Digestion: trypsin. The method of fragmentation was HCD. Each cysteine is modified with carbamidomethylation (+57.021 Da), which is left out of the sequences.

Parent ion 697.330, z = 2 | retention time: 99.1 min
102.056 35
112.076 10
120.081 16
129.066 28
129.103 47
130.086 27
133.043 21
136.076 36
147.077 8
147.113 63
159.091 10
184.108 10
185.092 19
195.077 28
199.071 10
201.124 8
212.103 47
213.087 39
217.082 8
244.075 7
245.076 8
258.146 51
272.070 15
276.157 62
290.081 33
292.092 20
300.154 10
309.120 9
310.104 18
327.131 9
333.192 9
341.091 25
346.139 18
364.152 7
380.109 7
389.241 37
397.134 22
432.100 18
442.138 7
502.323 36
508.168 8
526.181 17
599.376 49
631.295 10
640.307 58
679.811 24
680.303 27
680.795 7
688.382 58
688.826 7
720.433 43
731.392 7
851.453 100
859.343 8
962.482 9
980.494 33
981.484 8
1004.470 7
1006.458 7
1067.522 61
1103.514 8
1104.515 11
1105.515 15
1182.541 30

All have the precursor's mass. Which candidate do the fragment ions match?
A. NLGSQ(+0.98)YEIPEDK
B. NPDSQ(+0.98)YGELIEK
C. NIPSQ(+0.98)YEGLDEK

B, that is, NPDSQ(+0.98)YGELIEK. b and y ions matched in the spectrum: 2 for A, 12 for B and 3 for C.

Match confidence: 99%
Fragment assignments: y7 = 851.453; y1 = 147.113; y2 = 276.157; y9 = 1067.522; y6 = 688.382; y11^2 = 640.307; y2-H2O = 258.146; b2 = 212.103; y1-H2O = 129.103; internal PD = 213.087; y3 = 389.241; y4 = 502.323; immonium Y = 136.076; immonium E = 102.056; y8 = 980.494; y10 = 1182.541; b2-NH3 = 195.077; y1-NH3 = 130.086; b4-NH3 = 397.134; internal PD-CO = 185.092; b3-NH3 = 310.104; b5-NH3 = 526.181; y11-H2O^2 = 631.295; internal SQ(+0.98)-H2O = 199.071; a2 = 184.108; internal GEL = 300.154; b3 = 327.131; y8-H2O = 962.482; b3-H2O = 309.120; internal SQ(+0.98) = 217.082